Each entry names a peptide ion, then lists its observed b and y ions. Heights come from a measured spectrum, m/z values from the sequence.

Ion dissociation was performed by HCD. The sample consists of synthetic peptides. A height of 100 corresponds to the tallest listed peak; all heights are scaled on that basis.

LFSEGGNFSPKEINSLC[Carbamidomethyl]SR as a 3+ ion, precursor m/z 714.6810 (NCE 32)
941.442 : 100 [y17^2+]
833.404 : 36 [y15^2+]
1203.615 : 32 [y10]
261.160 : 31 [b2]
1014.976 : 18 [y18^2+]
602.311 : 17 [y10^2+]
175.119 : 17 [y1]
736.341 : 16 [y6]
849.425 : 15 [y7]
978.467 : 15 [y8]
897.926 : 14 [y16^2+]
1290.647 : 11 [y11]
645.827 : 10 [y11^2+]
622.298 : 8 [y5]
804.894 : 8 [y14^2+]
422.182 : 7 [y3]
348.192 : 3 [b3]
535.266 : 3 [y4]
553.785 : 2 [y9^2+]

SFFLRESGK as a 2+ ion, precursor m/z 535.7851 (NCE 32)
836.462 : 100 [y7]
418.735 : 49 [y7^2+]
235.108 : 43 [b2]
689.394 : 42 [y6]
492.269 : 30 [y8^2+]
576.310 : 19 [y5]
147.113 : 18 [y1]
291.166 : 16 [y3]
924.457 : 15 [b8]
204.134 : 15 [y2]
382.176 : 11 [b3]
780.404 : 10 [b6]
867.436 : 8 [b7]
651.361 : 6 [b5]
420.209 : 4 [y4]
983.531 : 2 [y8]
345.201 : 1 [y6^2+]

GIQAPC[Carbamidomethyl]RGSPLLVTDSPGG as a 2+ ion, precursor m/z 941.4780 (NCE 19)
230.114 : 100 [y3]
1349.736 : 64 [b13]
533.220 : 51 [y6]
1652.842 : 50 [b16]
826.925 : 49 [b16^2+]
317.146 : 27 [y4]
1250.667 : 27 [b12]
927.447 : 23 [b9]
632.289 : 20 [y7]
1565.810 : 17 [b15]
675.372 : 17 [b13^2+]
955.509 : 14 [y10]
783.393 : 13 [b7]
783.409 : 13 [b15^2+]
1137.583 : 13 [b11]
1512.748 : 12 [y15]
1450.783 : 11 [b14]
625.837 : 10 [b12^2+]
299.171 : 10 [b3]
370.208 : 9 [b4]
745.373 : 9 [y8]
856.425 : 9 [y17^2+]
725.895 : 9 [b14^2+]
903.962 : 8 [b18^2+]
792.396 : 8 [y16^2+]
875.451 : 7 [b17^2+]
756.877 : 6 [y15^2+]
432.173 : 5 [y5]
1583.785 : 3 [y16]
569.295 : 2 [b11^2+]
840.414 : 2 [b8]
171.113 : 1 [b2]

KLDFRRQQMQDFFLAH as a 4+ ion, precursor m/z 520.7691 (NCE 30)
156.077 : 100 [y1]
575.288 : 32 [y13^3+]
651.325 : 24 [y15^3+]
340.198 : 17 [y3]
870.936 : 12 [b13^2+]
723.867 : 9 [b11^2+]
613.630 : 8 [y14^3+]
227.114 : 8 [y2]
482.914 : 7 [b11^3+]
749.362 : 7 [y6]
797.401 : 6 [b12^2+]
788.894 : 6 [y12^2+]
357.213 : 4 [b3]
862.428 : 3 [y13^2+]
666.354 : 3 [b10^2+]
526.265 : 3 [y12^3+]

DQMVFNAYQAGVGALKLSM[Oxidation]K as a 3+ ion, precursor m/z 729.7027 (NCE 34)
244.093 : 100 [b2]
375.133 : 32 [b3]
857.453 : 15 [y16^2+]
863.502 : 14 [y8]
1090.629 : 13 [y11]
1019.592 : 13 [y10]
147.113 : 11 [y1]
622.359 : 7 [y5]
494.264 : 7 [y4]
691.379 : 7 [y13^2+]
783.919 : 6 [y15^2+]
381.180 : 6 [y3]
1218.688 : 5 [y12]
726.898 : 5 [y14^2+]
906.987 : 5 [y17^2+]
972.508 : 4 [y18^2+]
545.818 : 4 [y11^2+]
735.443 : 4 [y6]
474.202 : 4 [b4]
294.148 : 4 [y2]
962.570 : 4 [y9]
1381.751 : 3 [y13]
609.847 : 2 [y12^2+]
806.350 : 2 [b7]

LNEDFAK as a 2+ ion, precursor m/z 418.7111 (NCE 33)
723.331 : 100 [y6]
365.218 : 44 [y3]
609.288 : 44 [y5]
218.150 : 35 [y2]
147.113 : 30 [y1]
480.245 : 29 [y4]
228.134 : 16 [b2]
619.272 : 3 [b5]
357.177 : 1 [b3]

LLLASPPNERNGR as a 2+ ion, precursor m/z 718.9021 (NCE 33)
175.119 : 100 [y1]
227.175 : 98 [b2]
470.241 : 91 [y8^2+]
513.757 : 59 [y9^2+]
605.818 : 55 [y11^2+]
939.476 : 55 [y8]
549.276 : 21 [y10^2+]
662.360 : 21 [y12^2+]
340.259 : 18 [b3]
346.183 : 18 [y3]
502.284 : 16 [y4]
1091.621 : 16 [b10]

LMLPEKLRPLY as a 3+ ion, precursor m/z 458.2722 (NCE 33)
508.300 : 100 [y8^2+]
1015.594 : 34 [y8]
789.498 : 24 [y6]
564.842 : 22 [y9^2+]
918.541 : 19 [y7]
661.403 : 18 [y5]
245.132 : 14 [b2]
548.319 : 7 [y4]
630.363 : 6 [y10^2+]
182.081 : 5 [y1]
392.218 : 3 [y3]
395.253 : 3 [y6^2+]
459.774 : 3 [y7^2+]
1128.678 : 1 [y9]
358.216 : 1 [b3]
295.165 : 1 [y2]
712.406 : 1 [b6]
491.299 : 1 [b8^2+]
539.826 : 1 [b9^2+]